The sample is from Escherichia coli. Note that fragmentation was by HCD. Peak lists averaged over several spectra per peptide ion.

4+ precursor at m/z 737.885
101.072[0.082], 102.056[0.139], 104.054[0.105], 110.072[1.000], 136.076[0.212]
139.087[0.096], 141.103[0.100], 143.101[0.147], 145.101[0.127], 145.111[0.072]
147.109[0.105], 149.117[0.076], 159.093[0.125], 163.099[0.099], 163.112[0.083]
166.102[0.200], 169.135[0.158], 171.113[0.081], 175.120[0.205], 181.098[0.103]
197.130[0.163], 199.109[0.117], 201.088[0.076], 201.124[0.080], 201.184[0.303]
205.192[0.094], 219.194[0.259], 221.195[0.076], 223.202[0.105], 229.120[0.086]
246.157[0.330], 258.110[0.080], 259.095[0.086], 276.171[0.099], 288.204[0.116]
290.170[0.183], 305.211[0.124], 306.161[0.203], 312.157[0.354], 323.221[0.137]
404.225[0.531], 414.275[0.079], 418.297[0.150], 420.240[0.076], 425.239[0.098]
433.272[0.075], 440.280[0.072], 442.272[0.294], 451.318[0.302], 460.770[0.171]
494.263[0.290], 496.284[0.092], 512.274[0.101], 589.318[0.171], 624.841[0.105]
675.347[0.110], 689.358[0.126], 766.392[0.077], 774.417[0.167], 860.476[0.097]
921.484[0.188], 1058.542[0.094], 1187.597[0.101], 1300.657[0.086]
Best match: [iTRAQ8plex]-HHLDLAEGAEATVIEHFVSLNDAR, probability 99%
Modifications: an iTRAQ 8-plex tag on the N-terminus
Bonds covered: 17 of 23
Order not shown by the fragments: L3-D4, E7-G8, A11-V13, S19-N21
Annotation:
102.056  imm(E)
110.072  imm(H)
175.120  y1+
181.098  y3++
201.088  internal AE
201.124  internal TV
229.120  internal LD
246.157  y2+
258.110  internal AEG
290.170  b2++
305.211  whole tag
404.225  b4++
414.275  a1+
442.272  b1+
460.770  b5++
496.284  b6++
589.318  b8++
624.841  b9++
675.347  y6+
689.358  b10++
766.392  b12-H2O++
774.417  y7+
921.484  y8+
1058.542  y9+
1187.597  y10+
1300.657  y11+